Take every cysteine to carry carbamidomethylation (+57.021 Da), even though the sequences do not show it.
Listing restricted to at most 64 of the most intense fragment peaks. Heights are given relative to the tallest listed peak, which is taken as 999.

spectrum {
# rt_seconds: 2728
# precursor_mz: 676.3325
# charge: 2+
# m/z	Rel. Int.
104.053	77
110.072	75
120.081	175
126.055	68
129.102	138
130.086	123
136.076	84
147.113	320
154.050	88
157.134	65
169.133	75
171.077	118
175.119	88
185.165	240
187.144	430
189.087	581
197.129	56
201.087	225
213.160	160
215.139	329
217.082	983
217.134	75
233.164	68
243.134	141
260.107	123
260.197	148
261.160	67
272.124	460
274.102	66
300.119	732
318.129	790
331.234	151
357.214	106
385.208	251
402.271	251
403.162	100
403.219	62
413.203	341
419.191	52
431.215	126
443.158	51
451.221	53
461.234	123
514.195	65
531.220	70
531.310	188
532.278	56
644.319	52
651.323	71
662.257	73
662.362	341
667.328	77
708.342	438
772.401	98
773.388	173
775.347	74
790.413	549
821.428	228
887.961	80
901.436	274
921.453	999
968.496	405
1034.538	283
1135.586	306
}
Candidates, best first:
- SETLMQMEAAIK	firm
Modified residues: none
Elemental formula: C56H98N14O20S2
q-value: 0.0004
Protein match: Titin (PSYICH_LOCUS13344, A0A9P0D1M7)
Order not shown by the fragments: S1-E2, Q6-M7
Peak labels:
147.113 y1
260.197 y2
331.234 y3
402.271 y4
531.310 y5
790.413 y7
921.453 y8
461.234 y8++
1034.538 y9
1135.586 y10
217.082 b2
318.129 b3
431.215 b4
129.102 y1-H2O
130.086 y1-NH3
772.401 y7-H2O
773.388 y7-NH3
300.119 b3-H2O
413.203 b4-H2O
189.087 a2
403.219 a4
667.328 prec-H2O++
187.144 internal TL-CO
197.129 internal TL-H2O
201.087 internal EA
215.139 internal TL
260.107 internal MQ
272.124 internal EAA
385.208 internal EAAI
403.162 internal MEAA
104.053 imm(M)

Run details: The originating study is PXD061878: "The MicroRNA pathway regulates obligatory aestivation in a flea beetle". The biological material was derived from Psylliodes chrysocephalus. The proteins were cleaved with trypsin. Peptides were fragmented with HCD and the spectra were recorded on Q Exactive.